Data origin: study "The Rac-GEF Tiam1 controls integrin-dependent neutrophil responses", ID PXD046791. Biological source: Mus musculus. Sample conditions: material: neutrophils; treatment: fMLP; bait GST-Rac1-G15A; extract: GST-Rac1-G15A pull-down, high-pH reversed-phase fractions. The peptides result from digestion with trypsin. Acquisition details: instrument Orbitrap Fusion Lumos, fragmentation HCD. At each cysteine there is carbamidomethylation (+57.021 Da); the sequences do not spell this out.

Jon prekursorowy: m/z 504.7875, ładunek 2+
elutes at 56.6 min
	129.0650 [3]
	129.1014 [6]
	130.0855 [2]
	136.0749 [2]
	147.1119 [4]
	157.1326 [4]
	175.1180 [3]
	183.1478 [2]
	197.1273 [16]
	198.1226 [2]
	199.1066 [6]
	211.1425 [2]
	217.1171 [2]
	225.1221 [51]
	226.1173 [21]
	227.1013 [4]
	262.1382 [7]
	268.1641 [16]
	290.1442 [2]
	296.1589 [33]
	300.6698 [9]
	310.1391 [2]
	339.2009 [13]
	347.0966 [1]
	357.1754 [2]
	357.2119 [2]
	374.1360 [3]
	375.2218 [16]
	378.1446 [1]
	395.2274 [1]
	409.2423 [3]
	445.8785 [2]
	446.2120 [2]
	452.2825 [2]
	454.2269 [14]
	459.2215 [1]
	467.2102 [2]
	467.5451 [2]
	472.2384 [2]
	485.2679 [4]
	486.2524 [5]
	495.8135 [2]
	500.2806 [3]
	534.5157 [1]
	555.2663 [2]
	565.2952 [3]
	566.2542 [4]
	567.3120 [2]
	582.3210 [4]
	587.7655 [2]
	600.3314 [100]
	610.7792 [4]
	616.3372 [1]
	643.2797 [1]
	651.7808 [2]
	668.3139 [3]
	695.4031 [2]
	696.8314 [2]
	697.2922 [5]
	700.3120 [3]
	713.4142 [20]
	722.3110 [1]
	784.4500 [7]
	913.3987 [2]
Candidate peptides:
#1 IE[Dehydrated]AIPQIDK	90%
Monoisotopic mass: 1007.5651 Da
Mass error: -4.7 ppm
Matched intensity: 81%
Organism: Schistosoma japonicum
Order not fixed by the main ion series: I1-E2, P5-Q6
Fragment ions: 129.10 y1-H2O+, 130.09 y1-NH3+, 147.11 y1+, 183.15 int IP-CO, 197.13 a2+, 198.12 int PQ-CO, 211.14 int IP, 225.12 b2+, 226.12 int PQ, 262.14 y2+, 268.16 a3+, 296.16 b3+, 300.67 y5++, 339.20 int IPQ, 357.18 int QID, 357.21 y6++, 375.22 y3+, 409.24 b4+, 452.28 int IPQI, 454.23 int PQID, 485.27 y4-H2O+, 486.25 y4-NH3+, 582.32 y5-H2O+, 600.33 y5+, 616.34 b6-H2O+, 695.40 y6-H2O+, 713.41 y6+, 784.45 y7+